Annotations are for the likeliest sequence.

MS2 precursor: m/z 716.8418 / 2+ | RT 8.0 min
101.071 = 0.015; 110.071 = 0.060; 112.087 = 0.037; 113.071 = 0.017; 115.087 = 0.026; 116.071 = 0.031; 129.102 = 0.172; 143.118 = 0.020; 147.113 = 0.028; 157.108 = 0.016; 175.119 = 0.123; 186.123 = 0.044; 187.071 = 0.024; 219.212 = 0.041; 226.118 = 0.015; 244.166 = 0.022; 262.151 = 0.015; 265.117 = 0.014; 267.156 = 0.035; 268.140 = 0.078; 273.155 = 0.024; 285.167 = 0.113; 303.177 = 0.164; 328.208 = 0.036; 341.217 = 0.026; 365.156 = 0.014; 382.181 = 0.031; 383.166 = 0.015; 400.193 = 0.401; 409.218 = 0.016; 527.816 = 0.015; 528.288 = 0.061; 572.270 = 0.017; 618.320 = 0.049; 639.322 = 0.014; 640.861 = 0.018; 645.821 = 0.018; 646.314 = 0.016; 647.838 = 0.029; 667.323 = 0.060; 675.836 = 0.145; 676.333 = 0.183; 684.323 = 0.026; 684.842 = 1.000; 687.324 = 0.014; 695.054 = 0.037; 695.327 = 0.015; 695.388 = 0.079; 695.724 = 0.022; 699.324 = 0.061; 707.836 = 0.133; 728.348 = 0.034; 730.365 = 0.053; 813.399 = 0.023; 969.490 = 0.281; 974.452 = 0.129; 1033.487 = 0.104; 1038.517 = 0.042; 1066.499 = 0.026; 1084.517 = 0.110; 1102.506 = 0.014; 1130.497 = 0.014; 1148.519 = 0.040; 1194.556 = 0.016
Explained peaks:
mz,ion
684.842,prec-CH4SO++
400.193,b3
969.490,y9-CH4SO
707.836,prec-H2O++
175.119,y1
285.167,b2
1084.517,y10-CH4SO
1033.487,y9
268.140,b2-NH3
110.071,imm(H)
730.365,y6
1148.519,y10
112.087,imm(R-NH3)
267.156,b2-H2O
382.181,b3-H2O
813.399,y7-CH4SO
409.218,y3
157.108,y1-H2O
1194.556,b11-CH4SO
262.151,y2
383.166,b3-NH3
101.071,a1
1130.497,y10-H2O
639.322,b6-CH4SO
Peptide candidates:
- QRN(+0.98)GVM(+15.99)PSHFSR | 0.90
- QRN(+0.98)GVMP(+15.99)SHFSR | 0.05
Positional isomers that this scan does not fully resolve.
Mods: deamidation on N3 and oxidation on M6
Formula: C59H93N21O19S
Backbone bonds with an ion: 6 of 11
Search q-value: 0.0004
From protein: Small ribosomal subunit protein eS19 (RPS19, P39019)
Protein positions: 83-94
Protein's organism: Homo sapiens
Order not shown by the fragments: Q1-R2, G4-M6, P7-H9

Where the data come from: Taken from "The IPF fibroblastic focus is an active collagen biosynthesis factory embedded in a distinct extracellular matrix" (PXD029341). The sample was sourced from Homo sapiens. Sample details: material: lung tissue, laser capture microdissected; clinical group: non-fibrotic control. Cleaved with trypsin. Instrument: Q Exactive HF, HCD.